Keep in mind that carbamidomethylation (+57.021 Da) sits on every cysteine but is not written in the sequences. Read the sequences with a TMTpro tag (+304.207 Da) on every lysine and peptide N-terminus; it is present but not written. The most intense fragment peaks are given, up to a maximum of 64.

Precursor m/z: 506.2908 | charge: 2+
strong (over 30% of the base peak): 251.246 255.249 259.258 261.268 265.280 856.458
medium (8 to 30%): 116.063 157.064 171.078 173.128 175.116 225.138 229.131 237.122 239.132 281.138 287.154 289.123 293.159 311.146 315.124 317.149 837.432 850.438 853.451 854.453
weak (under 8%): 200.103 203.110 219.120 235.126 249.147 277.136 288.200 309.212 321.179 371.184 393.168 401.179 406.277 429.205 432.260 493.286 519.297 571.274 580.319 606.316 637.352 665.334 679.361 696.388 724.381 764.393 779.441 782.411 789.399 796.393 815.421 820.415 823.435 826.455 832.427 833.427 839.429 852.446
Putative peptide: TSSGSIR (85%)
Error: -1.1 ppm
Bond coverage: 6 of 6
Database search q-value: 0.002
Neutral mass: 1010.567 Da
Order not shown by the fragments: none
Assigned peaks: 175.12 = y_1 | 288.20 = y_2 | 432.26 = y_4 | 493.29 = b_2 | 519.30 = y_5 | 580.32 = b_3 | 606.32 = y_6 | 637.35 = b_4 | 724.38 = b_5

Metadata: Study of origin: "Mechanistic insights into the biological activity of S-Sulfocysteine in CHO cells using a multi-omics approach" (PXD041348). Sample from Cricetulus griseus. Conditions of this sample: run type: fraction series; strain: CHO-K1 GS; material: cells; extract: tryptic peptides, high pH reversed-phase fraction; fraction: fraction 2. Proteolytic enzyme: trypsin. Spectra from timsTOF Pro.